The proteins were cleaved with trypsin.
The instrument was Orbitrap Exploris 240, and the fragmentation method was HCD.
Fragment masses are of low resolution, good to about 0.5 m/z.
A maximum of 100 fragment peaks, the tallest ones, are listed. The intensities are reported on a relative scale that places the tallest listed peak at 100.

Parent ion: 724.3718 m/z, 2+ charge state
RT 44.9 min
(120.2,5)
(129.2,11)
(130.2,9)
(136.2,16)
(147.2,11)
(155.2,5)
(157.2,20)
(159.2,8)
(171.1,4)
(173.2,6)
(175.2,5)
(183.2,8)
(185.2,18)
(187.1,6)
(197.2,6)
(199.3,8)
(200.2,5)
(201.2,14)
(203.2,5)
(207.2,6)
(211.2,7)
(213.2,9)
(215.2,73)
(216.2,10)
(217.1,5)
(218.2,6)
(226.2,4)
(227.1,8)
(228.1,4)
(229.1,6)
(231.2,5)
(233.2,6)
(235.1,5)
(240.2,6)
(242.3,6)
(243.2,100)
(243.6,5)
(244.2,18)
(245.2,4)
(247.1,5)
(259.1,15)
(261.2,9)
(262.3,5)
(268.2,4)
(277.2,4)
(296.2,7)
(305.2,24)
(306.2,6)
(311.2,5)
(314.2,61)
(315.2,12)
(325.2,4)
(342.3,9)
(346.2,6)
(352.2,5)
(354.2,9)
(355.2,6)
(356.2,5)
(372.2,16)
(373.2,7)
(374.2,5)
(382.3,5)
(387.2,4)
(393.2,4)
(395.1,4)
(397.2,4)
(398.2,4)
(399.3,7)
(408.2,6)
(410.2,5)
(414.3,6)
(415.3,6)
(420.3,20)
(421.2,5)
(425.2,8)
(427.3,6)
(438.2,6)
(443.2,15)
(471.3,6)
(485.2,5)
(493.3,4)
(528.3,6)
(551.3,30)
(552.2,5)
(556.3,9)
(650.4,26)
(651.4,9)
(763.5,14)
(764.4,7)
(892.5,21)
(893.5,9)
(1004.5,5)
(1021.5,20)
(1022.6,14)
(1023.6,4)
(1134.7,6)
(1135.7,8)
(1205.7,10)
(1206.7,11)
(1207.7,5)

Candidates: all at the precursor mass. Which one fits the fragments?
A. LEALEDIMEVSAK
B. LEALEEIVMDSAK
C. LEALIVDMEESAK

Answer: B
For the b and y ions, the match counts are 11 for A, 17 for B and 9 for C.

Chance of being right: 99%
Matched peaks: 147.2 is y1, 218.2 is y2, 305.2 is y3, 420.3 is y4, 551.3 is y5, 650.4 is y6, 763.5 is y7, 382.3 is y7^2+, 892.5 is y8, 1021.5 is y9, 1134.7 is y10, 1205.7 is y11, 243.2 is b2, 314.2 is b3, 427.3 is b4, 556.3 is b5, 129.2 is y1-H2O, 201.2 is y2-NH3, 1004.5 is y9-NH3, 296.2 is b3-H2O, 215.2 is a2, 399.3 is a4, 528.3 is a5, 421.2 is y4 13C, 552.2 is y5 13C, 651.4 is y6 13C, 764.4 is y7 13C, 893.5 is y8 13C, 1022.6 is y9 13C